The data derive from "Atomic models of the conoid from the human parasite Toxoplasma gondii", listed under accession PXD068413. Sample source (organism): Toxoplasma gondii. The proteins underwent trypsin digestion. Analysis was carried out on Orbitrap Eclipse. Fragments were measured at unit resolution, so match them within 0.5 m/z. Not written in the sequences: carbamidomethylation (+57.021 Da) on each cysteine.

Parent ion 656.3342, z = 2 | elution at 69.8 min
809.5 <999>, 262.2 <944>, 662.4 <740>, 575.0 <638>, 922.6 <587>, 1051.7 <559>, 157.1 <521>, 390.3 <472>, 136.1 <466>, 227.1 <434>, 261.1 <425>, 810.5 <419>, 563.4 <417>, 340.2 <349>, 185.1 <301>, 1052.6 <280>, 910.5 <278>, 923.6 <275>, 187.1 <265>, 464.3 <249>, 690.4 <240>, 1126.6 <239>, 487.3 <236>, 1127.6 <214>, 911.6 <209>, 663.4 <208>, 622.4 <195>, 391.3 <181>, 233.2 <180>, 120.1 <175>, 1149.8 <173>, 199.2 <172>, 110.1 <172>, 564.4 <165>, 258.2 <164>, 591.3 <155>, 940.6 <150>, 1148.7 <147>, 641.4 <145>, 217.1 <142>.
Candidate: YPELFVVSDSR [almost certain, 99%]
Modifications: none | Chemical formula: C60H90N14O19 | Calculated mass: 1310.6507 Da | Error: +2.4 ppm | Cleavages seen: 8 of 10 | From protein: Myosin J (TGME49_257470, A0A125YHI7) | Species: Toxoplasma gondii | Order not fixed by the main ion series: S8-D9, S10-R11
Identified fragments: 120.1 imm F | 157.1 y1-H2O | 233.2 a2 | 261.1 b2 | 262.2 y2 | 390.3 b3 | 464.3 y4 | 563.4 y5 | 564.4 y5 M+1 | 575.0 y10(2+) | 662.4 y6 | 663.4 y6 M+1 | 809.5 y7 | 810.5 y7 M+1 | 922.6 y8 | 923.6 y8 M+1 | 1051.7 y9 | 1052.6 y9 M+1 | 1148.7 y10